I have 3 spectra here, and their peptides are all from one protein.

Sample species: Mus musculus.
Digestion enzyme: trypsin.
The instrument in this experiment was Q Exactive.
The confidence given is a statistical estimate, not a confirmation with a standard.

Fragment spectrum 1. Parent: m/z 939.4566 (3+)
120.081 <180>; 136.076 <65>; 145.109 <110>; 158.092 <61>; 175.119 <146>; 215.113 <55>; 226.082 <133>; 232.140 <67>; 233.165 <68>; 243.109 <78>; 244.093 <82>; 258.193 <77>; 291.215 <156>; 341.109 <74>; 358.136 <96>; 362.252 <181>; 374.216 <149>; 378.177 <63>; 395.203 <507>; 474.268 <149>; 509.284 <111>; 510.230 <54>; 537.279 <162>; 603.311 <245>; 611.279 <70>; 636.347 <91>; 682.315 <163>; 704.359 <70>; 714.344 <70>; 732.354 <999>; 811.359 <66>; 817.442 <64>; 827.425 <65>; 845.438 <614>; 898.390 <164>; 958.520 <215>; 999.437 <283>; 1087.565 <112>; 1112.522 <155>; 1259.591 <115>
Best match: [iTRAQ4plex]-LSEEEILENQDLFLTSEATDYGR
Confidence: 99%
Assignments:
120.081,immonium F
136.076,immonium Y
145.109,whole tag
158.092,y1-NH3
175.119,y1
215.113,y2-NH3
226.082,int. EN-H2O
232.140,y2
243.109,int. NQ
244.093,int. EN
258.193,b1
358.136,int. NQD
378.177,y3-NH3
395.203,y3
474.268,b3
510.230,y4
603.311,b4
611.279,y5
682.315,y6
704.359,a5
714.344,b5-H2O
732.354,b5
811.359,y7
817.442,a6
827.425,b6-H2O
845.438,b6
898.390,y8
958.520,b7
999.437,y9
1087.565,b8
1112.522,y10
1259.591,y11

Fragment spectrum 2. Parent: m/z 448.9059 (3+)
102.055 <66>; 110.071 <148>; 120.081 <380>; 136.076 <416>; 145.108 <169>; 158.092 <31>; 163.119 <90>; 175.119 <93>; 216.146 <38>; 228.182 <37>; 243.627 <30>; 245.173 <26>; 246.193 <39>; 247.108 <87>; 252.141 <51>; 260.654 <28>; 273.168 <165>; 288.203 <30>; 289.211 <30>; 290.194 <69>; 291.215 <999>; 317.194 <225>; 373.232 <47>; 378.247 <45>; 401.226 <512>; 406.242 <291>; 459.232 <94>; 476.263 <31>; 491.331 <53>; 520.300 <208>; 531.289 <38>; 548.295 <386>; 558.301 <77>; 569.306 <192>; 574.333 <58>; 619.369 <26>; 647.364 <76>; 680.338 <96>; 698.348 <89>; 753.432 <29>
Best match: [iTRAQ4plex]-QQFVEYDK[iTRAQ4plex]
Confidence: 99%
Assignments:
102.055,immonium E
120.081,immonium F
136.076,immonium Y
145.108,whole tag
245.173,a1
273.168,b1
291.215,y1
373.232,a2
401.226,b2
406.242,y2
520.300,a3
548.295,b3
569.306,y3
619.369,a4
647.364,b4
680.338,y4-H2O
698.348,y4

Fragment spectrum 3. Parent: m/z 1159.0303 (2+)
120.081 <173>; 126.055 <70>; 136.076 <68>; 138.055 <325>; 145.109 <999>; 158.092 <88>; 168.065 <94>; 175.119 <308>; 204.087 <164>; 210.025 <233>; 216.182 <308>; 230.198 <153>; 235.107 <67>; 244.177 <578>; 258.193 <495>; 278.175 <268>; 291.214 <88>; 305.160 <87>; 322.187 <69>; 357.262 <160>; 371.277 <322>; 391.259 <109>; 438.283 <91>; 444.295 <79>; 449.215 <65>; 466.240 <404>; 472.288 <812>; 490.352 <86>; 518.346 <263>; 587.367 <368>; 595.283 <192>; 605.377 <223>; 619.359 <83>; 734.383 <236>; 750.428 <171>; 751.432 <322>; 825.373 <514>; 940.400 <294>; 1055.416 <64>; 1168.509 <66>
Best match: [iTRAQ4plex]-VIDFDENTALDDTEEGSFR
Confidence: 99%
Assignments:
120.081,immonium F
145.109,whole tag
158.092,y1-NH3
175.119,y1
216.182,a1
235.107,int. SF
244.177,b1
305.160,y2-NH3
322.187,y2
357.262,b2
444.295,a3
449.215,y4-NH3
466.240,y4
472.288,b3
595.283,y5
619.359,b4
734.383,b5
825.373,y7
940.400,y8
1168.509,y10

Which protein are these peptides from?
Reticulocalbin-2 (Rcn2, Q8BP92).

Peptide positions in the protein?
QQFVEYDK (107-114), VIDFDENTALDDTEEGSFR (133-151), LSEEEILENQDLFLTSEATDYGR (286-308).

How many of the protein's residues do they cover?
covered=50; length=320 residues; coverage=16%